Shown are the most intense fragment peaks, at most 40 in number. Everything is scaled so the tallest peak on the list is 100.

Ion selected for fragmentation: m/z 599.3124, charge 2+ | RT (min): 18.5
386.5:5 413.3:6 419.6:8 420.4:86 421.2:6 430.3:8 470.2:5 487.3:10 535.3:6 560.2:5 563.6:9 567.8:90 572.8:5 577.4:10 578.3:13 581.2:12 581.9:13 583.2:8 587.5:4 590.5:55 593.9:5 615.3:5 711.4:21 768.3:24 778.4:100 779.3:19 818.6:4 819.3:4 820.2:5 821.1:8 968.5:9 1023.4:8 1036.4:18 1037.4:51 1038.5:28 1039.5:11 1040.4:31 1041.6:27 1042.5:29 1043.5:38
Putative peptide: [TMTpro]-DYQGPGTR [0.99]
Calculated monoisotopic mass: 1196.6110 Da
Mass error: -0.7 ppm
Share of listed intensity explained: 45%
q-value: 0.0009
Protein: Dual specificity tyrosine-phosphorylation-regulated kinase 1B (DYRK1B, Q9Y463)
Protein positions: 366-373
Taxon: Homo sapiens
Observed mass: 1196.610 Da
Fragment annotation:
  413.3 y4-NH3
  420.4 b1
  421.2 b1 isotope
  430.3 y4
  470.2 y5-NH3
  487.3 y5
  583.2 b2
  590.5 p-H2O++
  615.3 y6
  711.4 b3
  768.3 b4
  778.4 y7
  779.3 y7 isotope
  1023.4 b7

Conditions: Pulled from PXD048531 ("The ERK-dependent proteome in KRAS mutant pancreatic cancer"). Organism: Homo sapiens. The study maps ERK-dependent protein and phosphosite changes in KRAS mutant pancreatic cancer cell lines treated with the selective ERK1/2 inhibitor SCH772984 or DMSO for 1 and 24 h. Each cell line forms one TMTpro 16-plex set (quadruplicates per condition and time), fractionated by high-pH reversed phase and analysed for global proteome and Fe-NTA/TiO2-enriched phosphoproteome. Conditions of this sample: material: cultured cells; health: pancreatic ductal adenocarcinoma (KRAS mutant); extract: total peptides (global proteome); multiplexed conditions: SCH772984 1 uM vs vehicle (DMSO), 1 h and 24 h; fraction: 8. The digesting enzyme was trypsin. Note that the data were acquired on Orbitrap Fusion Lumos with CID fragmentation. Expect fragment mass errors of up to 0.5 m/z.